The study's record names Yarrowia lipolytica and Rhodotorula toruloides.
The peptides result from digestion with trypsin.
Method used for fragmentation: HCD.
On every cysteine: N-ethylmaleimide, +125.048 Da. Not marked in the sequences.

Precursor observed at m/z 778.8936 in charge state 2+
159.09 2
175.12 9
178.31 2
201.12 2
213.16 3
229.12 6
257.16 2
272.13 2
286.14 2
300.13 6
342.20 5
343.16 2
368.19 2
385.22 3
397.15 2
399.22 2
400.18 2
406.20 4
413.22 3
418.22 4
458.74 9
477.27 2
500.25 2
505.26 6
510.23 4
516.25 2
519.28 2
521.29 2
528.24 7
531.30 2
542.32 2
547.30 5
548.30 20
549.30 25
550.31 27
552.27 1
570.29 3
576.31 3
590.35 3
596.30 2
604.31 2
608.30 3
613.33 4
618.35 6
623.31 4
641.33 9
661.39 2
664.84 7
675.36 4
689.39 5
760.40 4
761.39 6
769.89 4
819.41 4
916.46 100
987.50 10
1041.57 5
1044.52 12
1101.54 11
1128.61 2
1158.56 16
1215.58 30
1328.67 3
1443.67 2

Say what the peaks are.
159.09,W immonium
175.12,y1
201.12,a2
229.12,b2
286.14,internal DIG
342.20,b3
343.16,internal DIGG
399.22,b4
418.22,y3
458.74,y9++
531.30,y4
570.29,b7
608.30,y14++
613.33,a8
623.31,b8-H2O
641.33,b8
664.84,y15++
675.36,y6
769.89,precursor-H2O++
819.41,y8
916.46,y9
987.50,y10
1044.52,y11
1101.54,y12
1158.56,y13
1215.58,y14
1328.67,y15

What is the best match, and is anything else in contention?
LDIGGGGAPGSGSLGWR - secure, 99%